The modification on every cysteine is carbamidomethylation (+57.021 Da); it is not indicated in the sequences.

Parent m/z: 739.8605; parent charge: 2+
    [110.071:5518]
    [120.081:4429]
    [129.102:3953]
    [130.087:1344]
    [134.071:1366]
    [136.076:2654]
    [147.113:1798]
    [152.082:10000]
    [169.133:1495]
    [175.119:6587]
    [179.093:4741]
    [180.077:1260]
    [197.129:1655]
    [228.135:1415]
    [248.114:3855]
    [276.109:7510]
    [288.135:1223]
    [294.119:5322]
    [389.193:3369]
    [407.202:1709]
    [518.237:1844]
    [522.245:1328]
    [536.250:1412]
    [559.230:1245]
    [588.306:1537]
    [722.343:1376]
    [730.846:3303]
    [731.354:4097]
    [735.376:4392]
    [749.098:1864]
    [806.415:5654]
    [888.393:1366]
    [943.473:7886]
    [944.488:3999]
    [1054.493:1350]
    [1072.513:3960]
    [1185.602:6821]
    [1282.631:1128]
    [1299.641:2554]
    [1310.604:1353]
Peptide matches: {"[Acetyl]-HNLEHAFNVAER": "highly likely"}
Elemental formula: C64H95N21O20 | Matched intensity: 70% | Backbone bonds with an ion: 8 of 11 | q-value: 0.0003 | Observed mass: 1477.706 Da
Ions assigned: a1 at 152.082 | y8 at 943.473 | b2-H2O at 276.109 | y10 at 1185.602 | y1 at 175.119 | y7 at 806.415 | H immonium at 110.071 | b2 at 294.119 | F immonium at 120.081 | y6 at 735.376 | p-H2O^2+ isotope at 731.354 | y9 at 1072.513 | b3-H2O at 389.193 | p-H2O^2+ at 730.846 | y11 at 1299.641 | b4-H2O at 518.237 | b3 at 407.202 | y5 at 588.306 | internal NL at 228.135 | b4 at 536.250 | b1 at 180.077

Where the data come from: The proteins were cleaved with trypsin. Spectra were recorded on Q Exactive HF using HCD fragmentation.